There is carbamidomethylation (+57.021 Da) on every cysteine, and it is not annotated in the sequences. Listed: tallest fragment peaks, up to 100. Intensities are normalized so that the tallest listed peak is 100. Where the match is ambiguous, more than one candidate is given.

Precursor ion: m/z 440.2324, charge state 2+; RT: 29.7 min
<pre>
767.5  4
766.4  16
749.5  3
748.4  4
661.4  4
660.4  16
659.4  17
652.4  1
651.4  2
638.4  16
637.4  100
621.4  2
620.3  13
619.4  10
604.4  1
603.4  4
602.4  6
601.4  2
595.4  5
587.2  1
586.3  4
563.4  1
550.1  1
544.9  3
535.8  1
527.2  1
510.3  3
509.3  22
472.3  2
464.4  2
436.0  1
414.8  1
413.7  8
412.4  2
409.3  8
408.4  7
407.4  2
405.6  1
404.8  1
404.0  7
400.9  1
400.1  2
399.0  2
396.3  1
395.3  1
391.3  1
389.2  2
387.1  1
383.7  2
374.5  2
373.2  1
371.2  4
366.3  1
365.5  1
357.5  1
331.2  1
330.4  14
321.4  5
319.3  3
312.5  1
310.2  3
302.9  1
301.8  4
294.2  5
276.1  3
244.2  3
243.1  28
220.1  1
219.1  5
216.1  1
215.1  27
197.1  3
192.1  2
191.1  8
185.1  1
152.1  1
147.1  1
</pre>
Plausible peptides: {"LEQTNFK": "99%"}
Modifications: none; Error: +0.5 ppm; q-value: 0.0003; Organism: Mesomycoplasma hyopneumoniae
Fragment ions: y2 (294.2), y3 (408.4), y4 (509.3), y5 (637.4), y5++ (319.3), y6 (766.4), b2 (243.1), b3 (371.2), b4 (472.3), b5 (586.3), y2-H2O (276.1), y5-H2O (619.4), y5-NH3 (620.3), y6-H2O (748.4), a2 (215.1), y4 iso1 (510.3), b5 iso1 (587.2), y5-NH3 iso1 (621.4), y5 iso1 (638.4), y6 iso1 (767.5)

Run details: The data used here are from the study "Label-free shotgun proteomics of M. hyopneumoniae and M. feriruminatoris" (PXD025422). The study's record names Mesomycoplasma hyopneumoniae 232 and Mycoplasma feriruminatoris. The proteins underwent trypsin digestion. These are CID spectra acquired on LTQ Orbitrap Velos. Fragments were measured at unit resolution, so match them within 0.5 m/z.